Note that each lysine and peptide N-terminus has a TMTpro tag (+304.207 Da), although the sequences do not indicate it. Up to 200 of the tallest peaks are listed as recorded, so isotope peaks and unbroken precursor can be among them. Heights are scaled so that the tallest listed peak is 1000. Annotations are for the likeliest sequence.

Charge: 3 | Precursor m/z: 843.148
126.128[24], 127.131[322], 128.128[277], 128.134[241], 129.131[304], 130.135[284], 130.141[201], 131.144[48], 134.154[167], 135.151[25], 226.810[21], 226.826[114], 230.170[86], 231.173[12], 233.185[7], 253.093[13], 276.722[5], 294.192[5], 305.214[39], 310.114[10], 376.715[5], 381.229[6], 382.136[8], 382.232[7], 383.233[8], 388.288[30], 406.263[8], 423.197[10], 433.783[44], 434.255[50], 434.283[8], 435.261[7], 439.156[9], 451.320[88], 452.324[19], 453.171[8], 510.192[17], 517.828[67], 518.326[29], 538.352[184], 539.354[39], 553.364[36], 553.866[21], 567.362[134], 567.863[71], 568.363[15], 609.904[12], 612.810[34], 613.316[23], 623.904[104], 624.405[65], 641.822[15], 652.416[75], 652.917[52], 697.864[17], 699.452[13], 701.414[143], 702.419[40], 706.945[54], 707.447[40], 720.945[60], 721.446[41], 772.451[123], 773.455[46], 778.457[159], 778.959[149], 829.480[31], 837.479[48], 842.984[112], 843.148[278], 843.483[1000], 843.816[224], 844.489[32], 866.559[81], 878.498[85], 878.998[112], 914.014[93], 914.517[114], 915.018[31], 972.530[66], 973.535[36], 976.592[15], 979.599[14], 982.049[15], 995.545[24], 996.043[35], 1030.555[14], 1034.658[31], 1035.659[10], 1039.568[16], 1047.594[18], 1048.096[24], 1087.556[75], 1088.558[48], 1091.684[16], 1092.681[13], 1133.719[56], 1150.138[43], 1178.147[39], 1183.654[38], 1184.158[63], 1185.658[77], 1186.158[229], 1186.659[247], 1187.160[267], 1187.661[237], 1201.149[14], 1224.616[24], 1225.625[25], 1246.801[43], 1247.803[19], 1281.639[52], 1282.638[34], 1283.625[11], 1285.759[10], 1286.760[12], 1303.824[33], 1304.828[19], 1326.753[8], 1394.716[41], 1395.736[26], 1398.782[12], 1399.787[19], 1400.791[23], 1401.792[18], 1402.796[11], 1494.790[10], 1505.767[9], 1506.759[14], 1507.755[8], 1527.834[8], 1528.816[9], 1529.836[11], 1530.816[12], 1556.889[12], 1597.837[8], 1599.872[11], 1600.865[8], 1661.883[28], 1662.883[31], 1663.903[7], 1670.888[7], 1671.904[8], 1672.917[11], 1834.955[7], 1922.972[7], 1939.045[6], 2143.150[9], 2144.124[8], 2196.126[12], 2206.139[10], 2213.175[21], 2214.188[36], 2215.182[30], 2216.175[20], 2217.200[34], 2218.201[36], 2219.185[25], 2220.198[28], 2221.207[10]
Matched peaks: 451.320 y1 +K, 538.352 y2 +S, 701.414 y3 +Y, 772.451 y4 +A, 972.530 y6 +EA, 1087.556 y7 +D, 1224.616 y8 +H, 612.810 y8 2+, 1281.639 y9 +G, 1394.716 y10 +L, 697.864 y10 2+, 1661.883 y13 +PAV, 1047.594 y14 2+ +K, 434.255 b1 +E, 866.559 b2 +K, 433.783 b2 2+, 1034.658 b4 +PA, 517.828 b4 2+, 1133.719 b5 +V, 567.362 b5 2+, 1246.801 b6 +L, 623.904 b6 2+, 1303.824 b7 +G, 652.416 b7 2+, 720.945 b8 2+ +H, 778.457 b9 2+ +D, 878.498 b11 2+ +EA, 914.014 b12 2+ +A, 995.545 b13 2+ +Y, 1030.555 b14-NH3 2+, 406.263 a1, 837.479 p-NH3 3+, 843.148 p 3+, 253.093 internal HD, 310.114 internal GHD, 382.136 internal HDE, 423.197 internal LGHD, 439.156 internal GHDE, 453.171 internal HDEA, 305.214 intact tag, 126.128 reporter, 127.131 reporter, 128.128 reporter, 128.134 reporter, 129.131 reporter, 130.135 reporter, 130.141 reporter, 131.144 reporter, 134.154 reporter, 135.151 reporter, 434.283 b2 2+ iso1, 435.261 b1 iso1, 452.324 y1 iso1, 518.326 b4 2+ iso1, 539.354 y2 iso1, 567.863 b5 2+ iso1, 568.363 b5 2+ iso2, 613.316 y8 2+ iso1, 624.405 b6 2+ iso1, 652.917 b7 2+ iso1, 702.419 y3 iso1, 721.446 b8 2+ iso1, 773.455 y4 iso1, 778.959 b9 2+ iso1, 878.998 b11 2+ iso1, 914.517 b12 2+ iso1, 915.018 b12 2+ iso2, 973.535 y6 iso1, 996.043 b13 2+ iso1, 1035.659 b4 iso1, 1048.096 y14 2+ iso1, 1088.558 y7 iso1, 1225.625 y8 iso1, 1247.803 b6 iso1, 1282.638 y9 iso1, 1304.828 b7 iso1, 1662.883 y13 iso1
Sequence: EKPAVLGHDEAAYSK
Match confidence: 99%
Elemental formula: C95[13C]21H186N22[15N]6O33
Cleavages seen: 12 of 14

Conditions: The protease here was trypsin. The instrument was Orbitrap Fusion Lumos.